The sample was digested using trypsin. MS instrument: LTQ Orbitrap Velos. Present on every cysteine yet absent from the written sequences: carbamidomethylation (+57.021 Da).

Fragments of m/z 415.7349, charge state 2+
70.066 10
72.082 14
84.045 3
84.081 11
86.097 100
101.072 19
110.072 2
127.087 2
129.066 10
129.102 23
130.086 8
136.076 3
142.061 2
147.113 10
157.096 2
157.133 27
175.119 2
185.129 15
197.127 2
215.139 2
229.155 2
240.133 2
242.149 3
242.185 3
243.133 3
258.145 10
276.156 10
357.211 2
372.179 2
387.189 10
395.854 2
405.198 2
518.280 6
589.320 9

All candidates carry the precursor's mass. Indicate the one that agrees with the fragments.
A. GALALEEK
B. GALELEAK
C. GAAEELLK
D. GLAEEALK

Option A: GALALEEK.

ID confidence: very high
Fragment assignments: 147.113 -> y1 | 276.156 -> y2 | 405.198 -> y3 | 518.280 -> y4 | 589.320 -> y5 | 129.066 -> b2 | 242.149 -> b3 | 129.102 -> y1-H2O | 130.086 -> y1-NH3 | 258.145 -> y2-H2O | 387.189 -> y3-H2O | 101.072 -> a2 | 157.133 -> int. AL-CO | 185.129 -> int. AL | 215.139 -> int. LE-CO | 243.133 -> int. LE | 372.179 -> int. LEE | 84.045 -> E-H2O immonium | 84.081 -> K-NH3 immonium | 86.097 -> L/I immonium